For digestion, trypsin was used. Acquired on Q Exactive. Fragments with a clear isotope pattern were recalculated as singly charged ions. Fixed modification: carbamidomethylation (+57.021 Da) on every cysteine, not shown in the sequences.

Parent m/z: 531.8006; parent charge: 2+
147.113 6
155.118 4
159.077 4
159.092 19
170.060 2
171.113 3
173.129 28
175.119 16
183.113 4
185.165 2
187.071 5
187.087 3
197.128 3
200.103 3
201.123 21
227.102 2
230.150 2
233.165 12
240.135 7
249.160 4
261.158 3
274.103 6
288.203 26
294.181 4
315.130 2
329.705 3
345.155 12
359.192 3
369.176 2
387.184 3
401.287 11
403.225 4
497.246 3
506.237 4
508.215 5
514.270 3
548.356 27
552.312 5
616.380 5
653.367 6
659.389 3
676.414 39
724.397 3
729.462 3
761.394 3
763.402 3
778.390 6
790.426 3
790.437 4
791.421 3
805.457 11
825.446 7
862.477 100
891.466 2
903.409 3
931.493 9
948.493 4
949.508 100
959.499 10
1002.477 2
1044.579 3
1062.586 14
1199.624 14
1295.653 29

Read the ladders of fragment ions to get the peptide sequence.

The precursor ion (m/z 531.8006, charge 2+) has a neutral mass of 1061.587 Da.

From the C-terminus, the y series, with water plus one proton (19.018) as its origin:
y1 175.119: +156.101 = R
y2 288.203: +113.084 = L/I
y3 401.287: +113.084 = L/I
y4 548.356: +147.069 = F
y5 676.414: +128.058 = Q
y6 805.457: +129.043 = E
y7 862.477: +57.020 = G
y8 949.508: +87.031 = S
Step from the final y ion to the whole peptide (MH+): 113.09 = L/I

b ladder as read from the N-terminus, with a proton (1.007) as the base:
b2 201.123: +200.116 = a gap that fits L/I + S, or T + V (order open)
b(n) 387.184: +186.061 = a gap that fits W, or A + D, or E + G (order open)

Peptide: LSGEQFLLR | calculated mass: 1061.587 Da. The mass differences alone cannot distinguish L from I.

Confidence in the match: 0.99
Annotation: 175.119: y1, 288.203: y2, 401.287: y3, 548.356: y4, 676.414: y5, 805.457: y6, 862.477: y7, 949.508: y8, 201.123: b2, 387.184: b4, 659.389: y5-NH3, 931.493: y8-H2O, 183.113: b2-H2O, 240.135: b3-H2O, 369.176: b4-H2O, 173.129: a2, 230.150: a3, 359.192: a4, 159.077: int. GE-CO, 187.071: int. GE, 233.165: int. FL-CO, 261.158: int. FL, 274.103: int. SGE, 315.130: int. GEQ